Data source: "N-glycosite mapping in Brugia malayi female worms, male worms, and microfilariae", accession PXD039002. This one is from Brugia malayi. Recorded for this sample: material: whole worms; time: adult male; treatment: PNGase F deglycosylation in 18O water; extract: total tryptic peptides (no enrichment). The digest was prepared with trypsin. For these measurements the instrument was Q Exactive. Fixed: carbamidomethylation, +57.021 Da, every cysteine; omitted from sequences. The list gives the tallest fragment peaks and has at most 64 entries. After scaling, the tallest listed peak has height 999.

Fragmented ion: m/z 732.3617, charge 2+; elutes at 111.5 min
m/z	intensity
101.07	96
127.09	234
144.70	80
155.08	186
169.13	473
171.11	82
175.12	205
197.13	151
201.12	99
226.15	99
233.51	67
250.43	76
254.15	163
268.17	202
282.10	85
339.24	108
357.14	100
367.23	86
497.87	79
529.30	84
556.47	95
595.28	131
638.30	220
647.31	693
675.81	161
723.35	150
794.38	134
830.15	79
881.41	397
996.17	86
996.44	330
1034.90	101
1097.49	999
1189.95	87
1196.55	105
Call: LGPVTDSAQSTMTR
Reliability: 0.99
Alternative assignments: none close
Modifications: none | Calculated monoisotopic mass: 1462.7086 Da | Precursor error: +0.2 ppm | Bonds covered: 10 of 13 | Observed mass: 1462.709 Da | Stretches of unproven order: S10-T13
Fragment annotation:
| m/z | ion |
|---|---|
| 101.07 | imm(Q) |
| 127.09 | internal GP-CO |
| 155.08 | internal GP |
| 169.13 | internal PV-CO |
| 171.11 | b2+ |
| 175.12 | y1+ |
| 197.13 | internal PV |
| 201.12 | internal VT |
| 254.15 | internal GPV |
| 268.17 | b3+ |
| 339.24 | a4+ |
| 367.23 | b4+ |
| 595.28 | y5+ |
| 638.30 | y12-H2O++ |
| 647.31 | y12++ |
| 675.81 | y13++ |
| 723.35 | y6+ |
| 794.38 | y7+ |
| 881.41 | y8+ |
| 996.44 | y9+ |
| 1097.49 | y10+ |
| 1196.55 | y11+ |